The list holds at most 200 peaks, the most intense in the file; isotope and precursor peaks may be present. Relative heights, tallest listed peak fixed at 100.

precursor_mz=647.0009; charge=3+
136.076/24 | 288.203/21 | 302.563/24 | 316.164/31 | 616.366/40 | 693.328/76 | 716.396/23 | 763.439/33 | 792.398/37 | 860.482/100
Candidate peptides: {"AAQHGDLVEGTPFAVIADK": "90%"}
Modified residues: none
Molecular formula: C86H135N23O28
Precursor mass error: -2.0 ppm
Matched intensity: 78%
Measured neutral mass: 1937.981 Da
Order not shown by the fragments: A1-L7, E9-T11, A14-K19
Ions assigned: 316.164 internal PFA, 616.366 y_6, 693.328 b_7, 763.439 y_7, 792.398 b_8, 860.482 y_8

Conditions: In terms of species, the sample is from Microbacterium sp. Experimental condition: strain: Viu2A. The proteins were cleaved with trypsin. The instrument used was Q Exactive HF.